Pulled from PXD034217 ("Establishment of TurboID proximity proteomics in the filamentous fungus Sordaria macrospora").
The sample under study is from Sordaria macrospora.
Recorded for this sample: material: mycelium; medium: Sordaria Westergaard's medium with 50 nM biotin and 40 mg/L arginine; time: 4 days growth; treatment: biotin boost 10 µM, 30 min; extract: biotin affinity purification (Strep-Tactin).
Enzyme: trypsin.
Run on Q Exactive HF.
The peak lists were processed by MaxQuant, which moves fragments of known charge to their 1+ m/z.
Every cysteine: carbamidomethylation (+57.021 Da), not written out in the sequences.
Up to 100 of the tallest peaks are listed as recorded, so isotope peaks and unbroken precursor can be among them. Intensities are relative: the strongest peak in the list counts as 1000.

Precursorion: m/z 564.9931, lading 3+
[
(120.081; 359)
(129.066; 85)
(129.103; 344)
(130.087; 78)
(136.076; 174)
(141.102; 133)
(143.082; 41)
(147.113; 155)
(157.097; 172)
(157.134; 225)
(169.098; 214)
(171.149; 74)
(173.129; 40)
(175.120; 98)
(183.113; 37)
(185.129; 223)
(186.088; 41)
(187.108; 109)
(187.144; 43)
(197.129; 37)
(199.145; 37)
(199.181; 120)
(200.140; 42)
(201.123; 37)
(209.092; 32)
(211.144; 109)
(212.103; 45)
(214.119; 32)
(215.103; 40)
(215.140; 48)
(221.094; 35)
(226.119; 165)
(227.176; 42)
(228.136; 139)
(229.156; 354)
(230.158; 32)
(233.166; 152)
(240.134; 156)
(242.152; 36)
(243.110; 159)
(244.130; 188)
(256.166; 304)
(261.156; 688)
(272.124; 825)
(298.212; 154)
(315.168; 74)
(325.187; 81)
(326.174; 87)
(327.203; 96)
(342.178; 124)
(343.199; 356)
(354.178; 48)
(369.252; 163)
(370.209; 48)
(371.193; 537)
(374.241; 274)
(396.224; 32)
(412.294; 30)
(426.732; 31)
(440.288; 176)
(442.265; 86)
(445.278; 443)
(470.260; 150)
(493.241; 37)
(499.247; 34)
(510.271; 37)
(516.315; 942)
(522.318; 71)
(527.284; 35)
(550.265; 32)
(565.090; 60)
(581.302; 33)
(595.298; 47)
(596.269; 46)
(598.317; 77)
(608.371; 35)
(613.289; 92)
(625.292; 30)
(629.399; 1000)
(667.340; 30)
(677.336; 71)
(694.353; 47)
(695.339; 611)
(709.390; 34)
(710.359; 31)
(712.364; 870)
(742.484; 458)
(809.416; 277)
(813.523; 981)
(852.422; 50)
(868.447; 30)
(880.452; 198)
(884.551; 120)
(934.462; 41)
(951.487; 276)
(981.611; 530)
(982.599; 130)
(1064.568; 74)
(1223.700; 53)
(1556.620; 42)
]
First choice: VGDVVGANPAAILAALNK
Match confidence: 0.99
Chemical formula: C75H129N21O23; Precursor error: +0.3 ppm; Bonds covered: 16 of 17; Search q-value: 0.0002; Source protein: Thioredoxin domain-containing protein (SMACR_04684, A0A8S8ZNI7); Position in protein: 125-142; Species: Sordaria macrospora; Observed mass: 1691.957 Da; Stretches of unproven order: V1-G2
Interpreted peaks:
y1 147.113
y2 261.156
y3 374.241
y4 445.278
y5 516.315
y6 629.399
y7 742.484
y8 813.523
y9 884.551
y10 981.611
b2 157.097
b3 272.124
b4 371.193
b5 470.260
b6 527.284
b7 598.317
b8 712.364
b9 809.416
b10 880.452
b11 951.487
b12 1064.568
y1-NH3 130.087
b8-H2O 694.353
b8-NH3 695.339
b11-NH3 934.462
a2 129.103
a3 244.130
a4 343.199
a5 442.265
internal-GA 129.066
internal-PA-CO 141.102
internal-AA 143.082
internal-AI-CO 157.134
internal-PA 169.098
internal-VV-CO 171.149
internal-AI 185.129
internal-AN 186.088
internal-DV-CO 187.108
internal-VV 199.145
internal-IL-CO 199.181
internal-LN-CO 200.140
internal-NP 212.103
internal-DV 215.103
internal-IL 227.176
internal-LN 228.136
internal-PAA 240.134
internal-GAN 243.110
internal-VVG 256.166
internal-AIL 298.212
internal-VVGA 327.203
internal-VGAN 342.178
internal-ANPA 354.178
internal-AAIL 369.252
internal-AALN 370.209